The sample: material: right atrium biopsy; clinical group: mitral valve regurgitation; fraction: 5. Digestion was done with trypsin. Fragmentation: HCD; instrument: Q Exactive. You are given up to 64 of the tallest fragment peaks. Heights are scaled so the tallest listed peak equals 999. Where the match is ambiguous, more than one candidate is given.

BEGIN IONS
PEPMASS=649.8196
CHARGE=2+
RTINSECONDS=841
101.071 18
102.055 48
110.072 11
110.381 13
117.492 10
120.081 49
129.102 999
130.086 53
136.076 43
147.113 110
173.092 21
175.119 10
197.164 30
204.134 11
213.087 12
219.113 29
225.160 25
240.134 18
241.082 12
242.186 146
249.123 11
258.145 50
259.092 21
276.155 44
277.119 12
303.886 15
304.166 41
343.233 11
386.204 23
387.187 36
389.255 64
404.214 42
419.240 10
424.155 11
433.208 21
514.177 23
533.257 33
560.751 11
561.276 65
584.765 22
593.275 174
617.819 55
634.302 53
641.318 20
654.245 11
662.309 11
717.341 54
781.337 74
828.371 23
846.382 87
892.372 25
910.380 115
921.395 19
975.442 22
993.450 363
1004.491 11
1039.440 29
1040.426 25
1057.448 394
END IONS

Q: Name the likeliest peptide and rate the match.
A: {"LKFEM(+15.99)TEQEK": "high, 99%"}

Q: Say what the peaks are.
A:
immonium Q 101.071
immonium E 102.055
immonium F 120.081
y1-H2O 129.102
y1-NH3 130.086
y1 147.113
b2-NH3 225.160
b2 242.186
int. FE-CO 249.123
y2-H2O 258.145
y2 276.155
int. FE 277.119
y3-H2O 386.204
y3-NH3 387.187
b3 389.255
y3 404.214
int. FEM(+15.99) 424.155
y4 533.257
y9-CH4SO(2+) 561.276
y9-NH3(2+) 584.765
y9(2+) 593.275
precursor-CH4SO(2+) 617.819
y5 634.302
y6-CH4SO 717.341
y6 781.337
y7-CH4SO 846.382
y7-H2O 892.372
y7 910.380
y8-CH4SO 993.450
y8-H2O 1039.440
y8-NH3 1040.426
y8 1057.448

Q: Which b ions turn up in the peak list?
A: b2 and b3.

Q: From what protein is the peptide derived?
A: Sarcolemmal membrane-associated protein (SLMAP, Q14BN4), residues 766 to 775.

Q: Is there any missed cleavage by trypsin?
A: Number missed: 1, directly after K2.